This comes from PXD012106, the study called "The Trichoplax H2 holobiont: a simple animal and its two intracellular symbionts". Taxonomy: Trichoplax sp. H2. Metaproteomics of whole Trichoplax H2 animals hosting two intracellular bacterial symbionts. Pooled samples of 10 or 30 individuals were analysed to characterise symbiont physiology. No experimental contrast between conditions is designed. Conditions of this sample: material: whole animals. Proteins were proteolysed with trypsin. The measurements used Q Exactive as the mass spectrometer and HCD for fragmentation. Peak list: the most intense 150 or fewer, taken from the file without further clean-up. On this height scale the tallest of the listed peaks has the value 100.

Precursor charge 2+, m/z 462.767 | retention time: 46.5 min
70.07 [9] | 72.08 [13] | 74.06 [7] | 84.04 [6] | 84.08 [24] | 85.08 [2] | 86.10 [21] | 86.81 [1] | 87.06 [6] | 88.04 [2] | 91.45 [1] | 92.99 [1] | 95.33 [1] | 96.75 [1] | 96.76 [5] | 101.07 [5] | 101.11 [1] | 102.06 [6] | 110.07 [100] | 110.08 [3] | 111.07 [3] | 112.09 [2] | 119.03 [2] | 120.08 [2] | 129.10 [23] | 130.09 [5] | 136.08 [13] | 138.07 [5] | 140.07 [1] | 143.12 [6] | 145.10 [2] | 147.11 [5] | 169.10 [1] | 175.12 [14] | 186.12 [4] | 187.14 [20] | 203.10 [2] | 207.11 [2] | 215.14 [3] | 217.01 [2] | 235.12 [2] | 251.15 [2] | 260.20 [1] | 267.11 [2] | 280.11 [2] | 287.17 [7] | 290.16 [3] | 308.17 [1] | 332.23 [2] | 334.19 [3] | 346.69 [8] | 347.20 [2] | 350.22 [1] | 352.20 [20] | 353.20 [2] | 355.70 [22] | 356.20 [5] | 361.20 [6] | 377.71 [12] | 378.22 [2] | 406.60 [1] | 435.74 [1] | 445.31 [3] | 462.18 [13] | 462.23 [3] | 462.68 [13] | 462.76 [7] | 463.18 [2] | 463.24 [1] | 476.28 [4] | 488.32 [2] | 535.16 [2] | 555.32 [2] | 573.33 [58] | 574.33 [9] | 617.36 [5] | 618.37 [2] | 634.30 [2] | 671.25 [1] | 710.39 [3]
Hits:
1. TLHPSTIR 95%
Elemental formula: C40H69N13O12
Calculated monoisotopic mass: 923.5189 Da
Matched intensity: 58%
Bond coverage: 4 of 7
Precursor neutral mass: 923.519 Da
Stretches of unproven order: T1-L2, S5-I7
Interpreted peaks:
mz,ion
70.07,imm(P)
74.06,a1
86.10,imm(L/I)
110.07,imm(H)
111.07,imm(H) isotope
112.09,imm(R-NH3)
175.12,y1
187.14,a2
215.14,b2
235.12,int(HP)
251.15,int(LH)
287.17,y5++
334.19,b3-H2O
346.69,y6-H2O++
347.20,y6-H2O++ isotope
352.20,b3
353.20,b3 isotope
355.70,y6++
356.20,y6++ isotope
462.76,precursor++
476.28,y4
555.32,y5-H2O
573.33,y5
574.33,y5 isotope
710.39,y6